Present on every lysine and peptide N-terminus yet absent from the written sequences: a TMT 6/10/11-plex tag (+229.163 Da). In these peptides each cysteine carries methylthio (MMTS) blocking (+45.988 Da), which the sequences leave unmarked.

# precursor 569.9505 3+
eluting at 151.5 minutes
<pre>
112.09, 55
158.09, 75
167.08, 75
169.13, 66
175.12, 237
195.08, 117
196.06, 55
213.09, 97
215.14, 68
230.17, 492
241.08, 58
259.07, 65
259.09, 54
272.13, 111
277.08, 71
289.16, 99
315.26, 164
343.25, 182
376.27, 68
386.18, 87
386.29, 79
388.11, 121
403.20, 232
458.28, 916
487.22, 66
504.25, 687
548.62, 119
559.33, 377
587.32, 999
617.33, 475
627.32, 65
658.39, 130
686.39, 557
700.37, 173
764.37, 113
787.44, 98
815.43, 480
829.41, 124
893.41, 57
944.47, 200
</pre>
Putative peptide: IDEVEEM(+15.99)LTNNR
Assignment confidence: 99%
Also possible: none
Modifications: oxidation on M7
Elemental formula: C67[13C]4H119N18[15N]O27S
Calculated mass: 1706.8348 Da
Error: -3.0 ppm
Explained intensity: 91%
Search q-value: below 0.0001
Residues whose order the peaks leave open: none
Fragment ions:
* 112.09 = imm(R-17)
* 158.09 = y1-17
* 175.12 = y1
* 215.14 = LT internal
* 230.17 = whole tag
* 241.08 = EE-18 internal
* 259.07 = EM(+15.99)-18 internal
* 259.09 = EE internal
* 272.13 = y2-17
* 277.08 = EM(+15.99) internal
* 289.16 = y2
* 315.26 = a1
* 343.25 = b1
* 386.18 = y3-17
* 403.20 = y3
* 458.28 = b2
* 487.22 = y4-17
* 504.25 = y4
* 548.62 = precursor-64^3
* 559.33 = a3
* 587.32 = b3
* 617.33 = y5
* 658.39 = a4
* 686.39 = b4
* 700.37 = y6-64
* 764.37 = y6
* 787.44 = a5
* 815.43 = b5
* 829.41 = y7-64
* 893.41 = y7
* 944.47 = b6

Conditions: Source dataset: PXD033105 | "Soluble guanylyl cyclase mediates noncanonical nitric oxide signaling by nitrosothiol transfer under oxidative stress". The study covers Mus musculus and Rattus norvegicus. The study asks how soluble guanylyl cyclase (GC1) alpha subunit transfers nitrosothiols to other proteins (transnitrosation) under oxidative stress, including to oxidized thioredoxin 1 and RhoA. Cysteine S-nitrosation targets were identified by TMT-labelled quantitative proteomics with biotin-switch enrichment of modified peptides. Enzyme: trypsin. The mass spectrometer used for acquisition was Q Exactive HF.